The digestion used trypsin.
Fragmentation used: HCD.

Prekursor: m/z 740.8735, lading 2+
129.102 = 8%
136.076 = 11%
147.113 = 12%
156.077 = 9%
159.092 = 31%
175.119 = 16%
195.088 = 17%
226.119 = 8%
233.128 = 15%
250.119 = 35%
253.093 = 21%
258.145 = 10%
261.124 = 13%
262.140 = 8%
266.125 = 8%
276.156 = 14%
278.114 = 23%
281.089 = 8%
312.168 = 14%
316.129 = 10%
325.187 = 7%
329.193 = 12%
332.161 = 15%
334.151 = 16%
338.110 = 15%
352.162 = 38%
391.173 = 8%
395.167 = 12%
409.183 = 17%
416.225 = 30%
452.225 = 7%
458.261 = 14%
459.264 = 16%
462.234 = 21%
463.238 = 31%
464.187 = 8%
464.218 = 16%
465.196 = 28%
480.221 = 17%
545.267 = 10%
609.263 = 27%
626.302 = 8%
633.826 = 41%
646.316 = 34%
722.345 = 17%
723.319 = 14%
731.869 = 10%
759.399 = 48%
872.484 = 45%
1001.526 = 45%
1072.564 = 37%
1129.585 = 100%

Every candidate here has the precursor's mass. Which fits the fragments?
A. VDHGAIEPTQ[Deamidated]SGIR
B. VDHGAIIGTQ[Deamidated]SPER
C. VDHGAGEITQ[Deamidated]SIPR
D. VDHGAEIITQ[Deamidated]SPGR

Candidate D. Matched b and y ion counts: 10 for A, 8 for B, 8 for C and 16 for D.

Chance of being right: 99%
Interpreted peaks: 175.12 = y1, 329.19 = y3, 416.23 = y4, 545.27 = y5, 646.32 = y6, 759.40 = y7, 872.48 = y8, 1001.53 = y9, 1072.56 = y10, 1129.59 = y11, 633.83 = y12++, 352.16 = b3, 409.18 = b4, 480.22 = b5, 609.26 = b6, 722.35 = b7, 312.17 = y3-NH3, 334.15 = b3-H2O, 391.17 = b4-H2O, 452.23 = a5, 731.87 = precursor-H2O++, 195.09 = int. HG, 253.09 = int. DH, 266.13 = int. HGA, 395.17 = int. HGAE